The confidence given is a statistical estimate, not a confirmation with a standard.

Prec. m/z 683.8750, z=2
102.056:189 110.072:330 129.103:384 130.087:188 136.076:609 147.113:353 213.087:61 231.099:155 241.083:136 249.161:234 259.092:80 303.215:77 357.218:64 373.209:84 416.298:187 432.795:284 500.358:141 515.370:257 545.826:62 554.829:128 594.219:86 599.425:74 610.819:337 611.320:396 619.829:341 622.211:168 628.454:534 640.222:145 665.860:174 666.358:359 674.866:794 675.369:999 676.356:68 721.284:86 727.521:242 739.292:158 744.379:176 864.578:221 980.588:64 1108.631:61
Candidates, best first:
- EEEDHVLVLRK 0.99
Modifications: none; Formula: C59H99N17O20; Precursor mass error: +7.5 ppm; Matched intensity: 73%; Bonds covered: 8 of 10; Protein's organism: Homo sapiens; Observed mass: 1365.735 Da
Fragment matches: 147.113 y1 +K, 303.215 y2 +R, 416.298 y3 +L, 515.370 y4 +V, 628.454 y5 +L, 727.521 y6 +V, 864.578 y7 +H, 432.795 y7^2, 554.829 y9^2 +ED, 259.092 b2 +EE, 640.222 b5 +EDH, 739.292 b6 +V, 610.819 b10^2, 129.103 y1-H2O, 130.087 y1-NH3, 545.826 y9-H2O^2, 241.083 b2-H2O, 622.211 b5-H2O, 721.284 b6-H2O, 102.056 a1, 231.099 a2, 674.866 p-H2O^2, 110.072 imm(H), 611.320 b10^2 M+1, 675.369 p-H2O^2 M+1

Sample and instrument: Sample origin: Homo sapiens. The sample: method: Q Exactive, LC-MS/MS. These are HCD spectra.